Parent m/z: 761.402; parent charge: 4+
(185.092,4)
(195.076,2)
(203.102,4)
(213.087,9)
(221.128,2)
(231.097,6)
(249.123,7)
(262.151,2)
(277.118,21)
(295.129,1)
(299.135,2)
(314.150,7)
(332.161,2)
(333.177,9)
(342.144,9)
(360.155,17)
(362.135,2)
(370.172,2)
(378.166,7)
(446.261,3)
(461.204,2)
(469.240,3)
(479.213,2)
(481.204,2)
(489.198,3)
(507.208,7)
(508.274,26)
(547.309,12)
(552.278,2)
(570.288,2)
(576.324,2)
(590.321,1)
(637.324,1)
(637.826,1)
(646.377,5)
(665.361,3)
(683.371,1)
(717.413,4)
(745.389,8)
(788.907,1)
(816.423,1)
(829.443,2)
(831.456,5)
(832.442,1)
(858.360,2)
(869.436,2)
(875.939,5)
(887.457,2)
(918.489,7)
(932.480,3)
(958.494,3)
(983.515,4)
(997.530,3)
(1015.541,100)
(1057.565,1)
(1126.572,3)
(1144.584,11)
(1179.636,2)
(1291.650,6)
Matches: no reliable match
Several fragments fit a peptide of similar m/z: ETFEPSNAVTIGEK/2 at m/z 761.37, with b2 231.097, y3 333.177, b3 378.166, y4 446.261, b4 507.208, y5 547.309, y6 646.377, y7 717.413, y8 831.456, y9 918.489, y10 1015.541, y11 1144.584, y12 1291.650

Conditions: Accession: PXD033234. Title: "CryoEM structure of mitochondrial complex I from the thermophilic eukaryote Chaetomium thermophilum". Sample species: Thermochaetoides thermophila. Sample details: material: purified mitochondrial complex I. The peptides result from digestion with trypsin. How were the spectra acquired? On Orbitrap Fusion Lumos, using HCD.